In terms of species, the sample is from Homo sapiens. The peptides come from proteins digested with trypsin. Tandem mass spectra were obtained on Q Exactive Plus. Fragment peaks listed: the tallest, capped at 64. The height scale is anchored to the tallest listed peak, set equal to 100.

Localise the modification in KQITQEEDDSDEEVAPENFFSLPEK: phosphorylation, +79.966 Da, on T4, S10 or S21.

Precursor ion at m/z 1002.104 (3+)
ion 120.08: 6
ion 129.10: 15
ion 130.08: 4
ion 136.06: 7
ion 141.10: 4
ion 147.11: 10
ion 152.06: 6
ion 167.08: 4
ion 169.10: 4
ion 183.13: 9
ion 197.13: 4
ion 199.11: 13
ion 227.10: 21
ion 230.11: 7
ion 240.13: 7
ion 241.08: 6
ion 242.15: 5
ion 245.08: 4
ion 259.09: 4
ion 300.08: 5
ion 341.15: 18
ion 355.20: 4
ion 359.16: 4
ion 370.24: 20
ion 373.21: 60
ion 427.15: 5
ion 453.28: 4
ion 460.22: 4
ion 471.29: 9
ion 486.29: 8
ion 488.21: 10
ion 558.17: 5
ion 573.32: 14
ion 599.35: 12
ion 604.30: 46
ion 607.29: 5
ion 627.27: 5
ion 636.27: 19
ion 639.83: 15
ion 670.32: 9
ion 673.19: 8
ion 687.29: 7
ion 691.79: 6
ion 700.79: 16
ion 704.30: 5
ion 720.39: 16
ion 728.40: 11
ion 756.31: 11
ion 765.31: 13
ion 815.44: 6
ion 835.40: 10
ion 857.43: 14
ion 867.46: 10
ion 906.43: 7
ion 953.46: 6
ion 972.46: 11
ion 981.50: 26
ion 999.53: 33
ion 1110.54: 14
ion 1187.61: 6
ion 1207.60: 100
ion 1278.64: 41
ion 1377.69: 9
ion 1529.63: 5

It sits on S10: KQITQEEDDS(ph)DEEVAPENFFSLPEK. When tested against b5 at 599.35, b6 at 728.40 and b7 at 857.43, the placement at S10 holds and the placement at T4 does not. y10 2+ at 604.30, y10 at 1207.60 and y11 at 1278.64 can be matched with the modification on S10, but not with it on S21.

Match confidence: 99%
Marked peaks: 147.11 (y1 +K), 373.21 (y3 +PE), 486.29 (y4 +L), 573.32 (y5 +S), 720.39 (y6 +F), 867.46 (y7 +F), 981.50 (y8 +N), 1110.54 (y9 +E), 1207.60 (y10 +P), 604.30 (y10 2+), 1278.64 (y11 +A), 639.83 (y11 2+), 1377.69 (y12 +V), 370.24 (b3 +KQI), 471.29 (b4 +T), 599.35 (b5 +Q), 728.40 (b6 +E), 857.43 (b7 +E), 972.46 (b8 +D), 129.10 (y1-H2O), 130.08 (y1-NH3), 355.20 (y3-H2O), 240.13 (b2-NH3), 120.08 (b2-H2O 2+), 453.28 (b4-H2O), 636.27 (b11-H3PO4 2+), 700.79 (b12-H3PO4 2+), 1529.63 (b13-H3PO4), 765.31 (b13-H3PO4 2+), 141.10 (internal-AP-CO), 169.10 (internal-AP), 199.11 (internal-PE-CO), 227.10 (internal-PE), 230.11 (internal-TQ), 241.08 (internal-EE-H2O), 242.15 (internal-QI), 245.08 (internal-ED), 259.09 (internal-EE), 341.15 (internal-PEN), 359.16 (internal-TQE), 488.21 (internal-PENF)